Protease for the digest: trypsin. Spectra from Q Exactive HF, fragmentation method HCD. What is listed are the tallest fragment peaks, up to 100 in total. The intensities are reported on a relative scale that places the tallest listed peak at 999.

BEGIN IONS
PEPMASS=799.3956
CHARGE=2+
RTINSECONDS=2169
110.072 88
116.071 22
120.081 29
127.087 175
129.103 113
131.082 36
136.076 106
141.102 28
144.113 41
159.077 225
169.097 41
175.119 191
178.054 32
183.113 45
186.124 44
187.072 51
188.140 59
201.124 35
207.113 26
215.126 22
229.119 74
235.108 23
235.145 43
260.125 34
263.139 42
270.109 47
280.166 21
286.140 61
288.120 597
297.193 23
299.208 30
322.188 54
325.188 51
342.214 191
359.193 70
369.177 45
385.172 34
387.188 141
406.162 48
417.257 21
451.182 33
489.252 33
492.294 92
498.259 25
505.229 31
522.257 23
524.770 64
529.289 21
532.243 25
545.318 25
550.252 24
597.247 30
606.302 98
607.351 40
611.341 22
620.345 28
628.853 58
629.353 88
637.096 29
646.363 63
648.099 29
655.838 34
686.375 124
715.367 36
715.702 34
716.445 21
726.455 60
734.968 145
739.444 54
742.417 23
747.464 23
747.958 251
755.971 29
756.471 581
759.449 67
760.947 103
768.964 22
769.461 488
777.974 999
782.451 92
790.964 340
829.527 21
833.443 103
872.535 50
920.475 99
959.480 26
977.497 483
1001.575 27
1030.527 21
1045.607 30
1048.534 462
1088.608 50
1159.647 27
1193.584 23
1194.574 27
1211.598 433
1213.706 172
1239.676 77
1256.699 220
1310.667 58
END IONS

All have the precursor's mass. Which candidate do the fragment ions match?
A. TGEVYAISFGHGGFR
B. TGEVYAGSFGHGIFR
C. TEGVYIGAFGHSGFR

B = TGEVYAGSFGHGIFR. Matched b and y ions stand at 14 for A, 19 for B and 11 for C.

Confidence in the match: confident
Fragment annotation: b3 (288.120); y9 (977.497); y10 (1048.534); y11 (1211.598); b2 (159.077); y1 (175.119); b4 (387.188); y6 (686.375); imm(Y) (136.076); y7 (833.443); y8 (920.475); y11²⁺ (606.302); y4 (492.294); y5 (629.353); imm(H) (110.072); a4 (359.193); y10²⁺ (524.770); internal GEV (286.140); y12 (1310.667); y2 (322.188); b3-H2O (270.109); b4-H2O (369.177); a2 (131.082); a3 (260.125); y12²⁺ (655.838); y9²⁺ (489.252); imm(F) (120.081); y11-NH3 (1194.574); y9-H2O (959.480); b5-H2O (532.243); b5 (550.252); y11-H2O (1193.584); a5 (522.257); y10-H2O (1030.527)